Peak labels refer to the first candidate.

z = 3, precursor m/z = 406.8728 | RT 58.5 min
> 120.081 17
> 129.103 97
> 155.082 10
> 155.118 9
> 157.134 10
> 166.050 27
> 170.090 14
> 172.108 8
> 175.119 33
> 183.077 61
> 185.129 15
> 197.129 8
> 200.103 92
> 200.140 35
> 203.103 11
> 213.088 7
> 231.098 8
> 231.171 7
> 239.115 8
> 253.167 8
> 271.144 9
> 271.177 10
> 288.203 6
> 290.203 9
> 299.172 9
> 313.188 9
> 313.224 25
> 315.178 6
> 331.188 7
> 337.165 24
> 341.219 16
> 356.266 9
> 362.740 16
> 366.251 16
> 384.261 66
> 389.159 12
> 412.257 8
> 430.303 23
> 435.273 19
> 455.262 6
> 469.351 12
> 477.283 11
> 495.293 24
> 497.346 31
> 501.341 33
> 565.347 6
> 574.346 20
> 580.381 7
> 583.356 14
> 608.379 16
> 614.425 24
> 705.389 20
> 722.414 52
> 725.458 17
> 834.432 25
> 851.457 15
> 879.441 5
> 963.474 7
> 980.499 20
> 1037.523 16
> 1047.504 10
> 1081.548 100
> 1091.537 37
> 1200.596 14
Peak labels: immonium F (120.081), y1 (175.119), b2 (239.115), y2-NH3 (271.177), y2 (288.203), y3 (435.273), y4-NH3 (574.346), y5-NH3 (705.389), y5 (722.414), y6-NH3 (834.432), y6 (851.457), y7-NH3 (963.474), y7 (980.499), y8 (1081.548)
Peptide matches: {"HTEEMRFLR": 0.99}
Calculated mass: 1217.5975 Da | Precursor error: -0.8 ppm | Share of listed intensity explained: 26% | Backbone bonds with an ion: 7 of 8 | Precursor neutral mass: 1217.597 Da

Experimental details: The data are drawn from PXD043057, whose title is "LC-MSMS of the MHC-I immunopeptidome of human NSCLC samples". Source organism: Homo sapiens. The sample: material: lung tumor tissue; clinical group: non-small cell lung carcinoma; extract: MHC class I immunoprecipitation (W6/32), eluted peptides. The experiment did not involve protease digestion of the sample. Mass spectrometer used: orbitrap.